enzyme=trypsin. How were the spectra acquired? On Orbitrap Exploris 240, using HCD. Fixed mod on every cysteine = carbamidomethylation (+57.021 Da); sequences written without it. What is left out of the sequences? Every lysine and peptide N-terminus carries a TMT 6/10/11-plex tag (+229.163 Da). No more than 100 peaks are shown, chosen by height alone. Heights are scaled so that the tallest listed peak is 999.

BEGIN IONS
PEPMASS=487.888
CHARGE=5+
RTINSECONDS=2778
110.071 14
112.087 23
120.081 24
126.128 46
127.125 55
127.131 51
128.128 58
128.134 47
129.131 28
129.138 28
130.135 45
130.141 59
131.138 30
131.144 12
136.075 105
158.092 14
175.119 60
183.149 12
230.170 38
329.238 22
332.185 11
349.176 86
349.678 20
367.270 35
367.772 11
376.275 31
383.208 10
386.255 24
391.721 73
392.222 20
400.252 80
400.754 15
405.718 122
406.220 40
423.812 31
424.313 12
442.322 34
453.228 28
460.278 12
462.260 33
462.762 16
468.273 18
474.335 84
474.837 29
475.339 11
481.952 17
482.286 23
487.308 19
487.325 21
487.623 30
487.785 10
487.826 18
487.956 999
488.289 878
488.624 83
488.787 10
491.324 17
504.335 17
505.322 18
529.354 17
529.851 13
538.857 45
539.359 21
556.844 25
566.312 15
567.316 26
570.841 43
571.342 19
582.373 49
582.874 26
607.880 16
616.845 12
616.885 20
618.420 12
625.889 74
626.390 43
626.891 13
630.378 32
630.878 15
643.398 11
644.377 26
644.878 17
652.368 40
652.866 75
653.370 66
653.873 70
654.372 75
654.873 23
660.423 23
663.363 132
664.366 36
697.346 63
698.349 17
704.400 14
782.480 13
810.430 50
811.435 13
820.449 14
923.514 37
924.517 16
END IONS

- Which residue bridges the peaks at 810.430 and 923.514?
  The distance between the peaks is 113.084, which fits the residue mass of leucine or isoleucine (L/I), 113.084.

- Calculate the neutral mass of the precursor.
  2434.404 Da, which is the difference m/z − 1.00728 multiplied by 5.

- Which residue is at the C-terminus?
  Lysine (K)

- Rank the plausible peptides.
    HSENILYVSSETIKK	99%

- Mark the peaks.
  b5++ (405.718) | immonium Y (136.075) | b4++ (349.176) | y4++ (474.335) | y7++ (625.889) | b4 (697.346) | tag reporter (130.141) | tag reporter (128.128) | tag reporter (127.125) | tag reporter (127.131) | b5 (810.430) | y6++ (582.373) | tag reporter (128.134) | tag reporter (126.128) | tag reporter (130.135) | y5++ (538.857) | y7++ M+1 (626.390) | b5++ M+1 (406.220) | intact tag (230.170) | b6 (923.514) | y2++ (367.270) | b6++ (462.260) | y3++ (423.812) | y1 (376.275) | tag reporter (131.138) | y4++ M+1 (474.837) | tag reporter (129.131) | tag reporter (129.138) | y6++ M+1 (582.874) | y5++ M+1 (539.359) | b4++ M+1 (349.678) | y7-H2O++ (616.885) | b4 M+1 (698.349) | b6 M+1 (924.517) | b6++ M+1 (462.762) | immonium H (110.071) | b5 M+1 (811.435) | y7++ M+2 (626.891) | tag reporter (131.144) | y3++ M+1 (424.313) | y2++ M+1 (367.772) | y4++ M+2 (475.339)

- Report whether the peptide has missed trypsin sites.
  The chain stayed uncut after K14, which makes 1.

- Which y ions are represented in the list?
  y1, y2, y3, y4, y5, y6 and y7.

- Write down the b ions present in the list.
  b4, b5 and b6.

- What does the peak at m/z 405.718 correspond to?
  m/z 405.718 = b5++; the first 5 residues (HSENI), charge 2+.